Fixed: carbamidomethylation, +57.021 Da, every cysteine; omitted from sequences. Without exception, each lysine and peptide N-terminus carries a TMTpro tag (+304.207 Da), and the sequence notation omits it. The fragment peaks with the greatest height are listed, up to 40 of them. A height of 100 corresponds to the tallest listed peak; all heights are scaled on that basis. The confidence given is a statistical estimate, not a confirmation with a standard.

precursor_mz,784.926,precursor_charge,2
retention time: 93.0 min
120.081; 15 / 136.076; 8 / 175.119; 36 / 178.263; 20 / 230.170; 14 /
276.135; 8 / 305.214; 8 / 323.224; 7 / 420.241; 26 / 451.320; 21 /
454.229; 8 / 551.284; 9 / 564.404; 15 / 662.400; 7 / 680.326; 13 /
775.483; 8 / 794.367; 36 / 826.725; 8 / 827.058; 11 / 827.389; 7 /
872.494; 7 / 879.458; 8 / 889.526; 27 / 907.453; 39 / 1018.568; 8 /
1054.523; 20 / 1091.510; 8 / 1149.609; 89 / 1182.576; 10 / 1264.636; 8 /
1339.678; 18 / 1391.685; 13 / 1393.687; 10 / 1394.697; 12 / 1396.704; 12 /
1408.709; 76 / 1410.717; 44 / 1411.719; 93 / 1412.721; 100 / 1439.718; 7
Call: DMENLFQLVR
Estimated confidence: very high
Mods: only the fixed ones
Intensity explained: 41%
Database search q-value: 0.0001
Protein: ATP-dependent (S)-NAD(P)H-hydrate dehydratase (Naxd, Q9CZ42)
Protein positions: 45-54
Neutral mass: 1567.837 Da
Peak annotations: {"120.081": "imm(F)", "175.119": "y1", "305.214": "intact tag", "420.241": "b1", "551.284": "b2", "662.400": "y5", "680.326": "b3", "775.483": "y6", "794.367": "b4", "872.494": "y7-NH3", "879.458": "a5", "889.526": "y7", "907.453": "b5", "1018.568": "y8", "1054.523": "b6", "1149.609": "y9", "1182.576": "b7"}

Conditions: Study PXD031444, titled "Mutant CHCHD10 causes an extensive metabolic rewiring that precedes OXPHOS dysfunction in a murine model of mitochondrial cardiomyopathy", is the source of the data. This one is from Mus musculus. Sample details: material: heart. Proteins were digested with trypsin. Run on Orbitrap Fusion Lumos, fragmented with HCD.